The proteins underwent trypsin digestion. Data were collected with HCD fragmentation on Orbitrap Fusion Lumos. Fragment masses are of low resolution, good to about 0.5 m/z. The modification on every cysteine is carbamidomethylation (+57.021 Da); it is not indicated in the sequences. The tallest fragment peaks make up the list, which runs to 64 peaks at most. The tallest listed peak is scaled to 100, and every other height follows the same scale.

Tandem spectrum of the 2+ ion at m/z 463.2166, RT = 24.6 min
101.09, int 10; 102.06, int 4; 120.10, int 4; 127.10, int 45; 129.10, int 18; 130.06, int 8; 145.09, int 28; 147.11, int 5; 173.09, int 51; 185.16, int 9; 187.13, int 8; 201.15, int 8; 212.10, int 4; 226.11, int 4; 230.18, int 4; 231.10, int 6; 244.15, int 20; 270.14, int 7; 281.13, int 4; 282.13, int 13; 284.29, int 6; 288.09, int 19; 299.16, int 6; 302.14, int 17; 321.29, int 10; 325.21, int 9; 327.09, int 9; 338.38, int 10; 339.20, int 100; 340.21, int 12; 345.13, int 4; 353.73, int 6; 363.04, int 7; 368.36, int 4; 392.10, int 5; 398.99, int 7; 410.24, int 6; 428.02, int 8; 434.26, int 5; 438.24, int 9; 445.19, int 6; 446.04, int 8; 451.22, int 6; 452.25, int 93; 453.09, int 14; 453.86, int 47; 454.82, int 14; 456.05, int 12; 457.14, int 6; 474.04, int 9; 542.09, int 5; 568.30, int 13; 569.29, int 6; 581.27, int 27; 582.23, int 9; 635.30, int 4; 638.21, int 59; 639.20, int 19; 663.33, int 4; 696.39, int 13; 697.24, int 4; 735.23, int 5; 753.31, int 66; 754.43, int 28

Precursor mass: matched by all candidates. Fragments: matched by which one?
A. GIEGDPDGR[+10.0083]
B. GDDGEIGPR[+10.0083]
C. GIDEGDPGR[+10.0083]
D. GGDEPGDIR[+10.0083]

Best fit: B
Ion types: b and y; matched: 4 for A, 12 for B, 4 for C and 6 for D.

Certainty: very strong
Interpreted peaks: 145.09 a2 | 173.09 b2 | 185.16 y1 | 270.14 b3-H2O | 282.13 y2 | 288.09 b3 | 327.09 b4-H2O | 339.20 y3 | 345.13 b4 | 434.26 y4-H2O | 452.25 y4 | 453.09 y4 isotope | 453.86 p-H2O++ | 474.04 b5 | 581.27 y5 | 582.23 y5 isotope | 638.21 y6 | 639.20 y6 isotope | 735.23 y7-H2O | 753.31 y7 | 754.43 y7 isotope